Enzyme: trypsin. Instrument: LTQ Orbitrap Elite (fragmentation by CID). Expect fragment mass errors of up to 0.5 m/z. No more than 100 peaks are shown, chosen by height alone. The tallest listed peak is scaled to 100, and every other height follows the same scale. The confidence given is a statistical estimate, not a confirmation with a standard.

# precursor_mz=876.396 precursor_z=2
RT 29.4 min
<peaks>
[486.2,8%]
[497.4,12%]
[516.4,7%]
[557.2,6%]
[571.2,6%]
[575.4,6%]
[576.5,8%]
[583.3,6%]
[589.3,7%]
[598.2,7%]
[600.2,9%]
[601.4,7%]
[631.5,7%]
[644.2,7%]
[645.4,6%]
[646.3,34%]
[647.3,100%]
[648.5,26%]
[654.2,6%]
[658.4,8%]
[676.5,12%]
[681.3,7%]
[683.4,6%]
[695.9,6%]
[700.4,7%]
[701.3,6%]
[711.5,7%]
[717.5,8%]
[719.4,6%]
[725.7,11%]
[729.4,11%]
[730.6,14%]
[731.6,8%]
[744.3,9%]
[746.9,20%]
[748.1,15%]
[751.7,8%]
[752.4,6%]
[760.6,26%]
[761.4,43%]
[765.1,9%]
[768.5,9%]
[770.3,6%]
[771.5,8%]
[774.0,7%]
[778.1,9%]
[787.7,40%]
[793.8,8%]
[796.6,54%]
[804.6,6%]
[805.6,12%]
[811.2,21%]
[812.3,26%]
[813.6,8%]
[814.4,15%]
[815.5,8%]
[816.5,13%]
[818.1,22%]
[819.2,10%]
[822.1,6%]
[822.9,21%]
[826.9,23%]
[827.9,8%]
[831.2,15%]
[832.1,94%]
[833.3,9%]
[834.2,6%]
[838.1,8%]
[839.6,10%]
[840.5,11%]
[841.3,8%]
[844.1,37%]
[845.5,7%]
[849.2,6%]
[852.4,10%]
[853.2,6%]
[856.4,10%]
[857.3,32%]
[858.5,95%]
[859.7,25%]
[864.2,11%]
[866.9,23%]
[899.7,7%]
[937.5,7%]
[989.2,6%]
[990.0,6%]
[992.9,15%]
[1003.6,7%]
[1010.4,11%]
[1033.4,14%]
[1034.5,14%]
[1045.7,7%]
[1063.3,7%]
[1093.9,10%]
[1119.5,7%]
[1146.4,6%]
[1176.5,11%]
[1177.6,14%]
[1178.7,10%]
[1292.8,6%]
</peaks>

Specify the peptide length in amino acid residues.
Its length is 19 residues.

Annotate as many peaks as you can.
647.3 y8, 1177.6 y13, 761.4 y17++, 575.4 b6, 937.5 b9 +PQH, 1176.5 b12 +PAA, 796.6 b17++, 832.1 b18++ +A, 700.4 y9-H2O, 557.2 b6-H2O, 654.2 b7-H2O, 644.2 a7, 648.5 y8 iso1, 1178.7 y13 iso1

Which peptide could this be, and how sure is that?
TEAASDPQHPAASEGAAAA
Match probability: 99%
Lower-ranked matches: -

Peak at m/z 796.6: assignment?
Identity of m/z 796.6: b17++ - the first 17 residues (TEAASDPQHPAASEGAA), charge 2+.

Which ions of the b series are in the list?
b6, b9, b12, b17 and b18.

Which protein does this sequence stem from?
Synaptic vesicle membrane protein VAT-1 homolog (VAT1, Q99536), residues 23 to 41.

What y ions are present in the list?
y8, y13 and y17.